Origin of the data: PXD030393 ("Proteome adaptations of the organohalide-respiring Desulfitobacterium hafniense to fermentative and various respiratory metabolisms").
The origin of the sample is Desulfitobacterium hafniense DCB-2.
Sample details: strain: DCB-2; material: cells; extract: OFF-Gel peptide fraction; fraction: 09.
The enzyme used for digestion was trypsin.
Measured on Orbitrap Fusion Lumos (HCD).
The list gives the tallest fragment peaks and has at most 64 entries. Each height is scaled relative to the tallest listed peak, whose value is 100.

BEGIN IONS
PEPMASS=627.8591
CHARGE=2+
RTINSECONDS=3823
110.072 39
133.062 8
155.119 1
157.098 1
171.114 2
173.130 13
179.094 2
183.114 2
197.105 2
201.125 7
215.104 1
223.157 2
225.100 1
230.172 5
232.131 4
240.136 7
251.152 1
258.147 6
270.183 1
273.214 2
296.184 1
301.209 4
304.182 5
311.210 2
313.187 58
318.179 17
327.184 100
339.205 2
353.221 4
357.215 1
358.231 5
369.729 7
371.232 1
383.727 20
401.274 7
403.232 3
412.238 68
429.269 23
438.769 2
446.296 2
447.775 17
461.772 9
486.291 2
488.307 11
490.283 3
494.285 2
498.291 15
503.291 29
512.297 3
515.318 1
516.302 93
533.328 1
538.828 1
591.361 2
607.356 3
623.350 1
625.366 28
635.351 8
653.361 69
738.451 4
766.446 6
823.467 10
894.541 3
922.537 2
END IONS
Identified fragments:
y(1)+	133.062
y(2)+	232.131
b(1)+	301.209
b(2)+	358.231
b(3)+	429.269
b(4)+	516.302
b(5)+	653.361
b(5)++	327.184
b(6)+	766.446
b(6)++	383.727
b(7)+	823.467
b(7)++	412.238
b(8)+	922.537
b(8)++	461.772
b(9)++	512.297
y(2)-NH3+	215.104
b(4)-H2O+	498.291
b(5)-H2O+	635.351
b(5)-H2O++	318.179
b(7)-H2O++	403.232
b(9)-H2O++	503.291
a(1)+	273.214
a(3)+	401.274
a(4)+	488.307
a(5)+	625.366
a(6)+	738.451
a(8)+	894.541
int(GV)	157.098
int(IG)	171.114
int(VT-CO)	173.130
int(VT-H2O)	183.114
int(SH-CO)	197.105
int(VT)	201.125
int(HI-CO)	223.157
int(SH)	225.100
int(GVT-H2O)	240.136
int(HI)	251.152
int(GVT)	258.147
int(IGV)	270.183
int(GVTV)	357.215
int(IGVT)	371.232
imm. H	110.072
cleaved tag	230.172
Possible sequences:
  (tmt)-AGASHIGVTVN, probability 99%
Modified residues: a TMT 6/10/11-plex tag on the N-terminus
Calculated mass: 1253.6931 Da
Precursor error: +8.4 ppm
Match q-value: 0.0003
Protein: Homocitrate synthase (Dhaf_1522, B8FP49)
Order not shown by the fragments: none